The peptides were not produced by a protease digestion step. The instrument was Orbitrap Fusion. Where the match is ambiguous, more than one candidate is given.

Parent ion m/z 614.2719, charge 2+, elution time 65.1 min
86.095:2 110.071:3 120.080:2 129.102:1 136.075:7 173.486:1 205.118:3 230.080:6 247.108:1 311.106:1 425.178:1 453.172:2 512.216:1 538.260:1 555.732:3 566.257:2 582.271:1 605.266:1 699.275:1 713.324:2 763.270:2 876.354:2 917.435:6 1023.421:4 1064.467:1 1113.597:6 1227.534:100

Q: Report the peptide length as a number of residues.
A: The peptide has 10 residues.

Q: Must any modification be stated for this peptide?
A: Yes. What should be reported: oxidation on M2.

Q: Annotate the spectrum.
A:
- 205.118: y2
- 917.435: y8
- 1064.467: y9
- 311.106: b2
- 763.270: b6
- 876.354: b7
- 1023.421: b8
- 512.216: b8^2
- 555.732: b9^2
- 247.108: b2-CH4SO
- 699.275: b6-CH4SO
- 582.271: p-CH4SO^2
- 605.266: p-H2O^2
- 1227.534: p
- 453.172: int GEEH
- 86.095: imm L/I
- 110.071: imm H
- 120.080: imm F
- 136.075: imm Y

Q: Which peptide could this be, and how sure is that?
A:
  YM[+15.9949]GEEHLFSV: 0.99

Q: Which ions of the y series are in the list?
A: y2, y8 and y9.

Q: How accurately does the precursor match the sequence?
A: Compared with the calculated m/z (614.2712), the error amounts to +1.2 ppm.

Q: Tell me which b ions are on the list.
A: b2, b6, b7, b8 and b9.

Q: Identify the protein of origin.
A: Heat shock protein 105 kDa (HSPH1, Q92598), residues 105 to 114.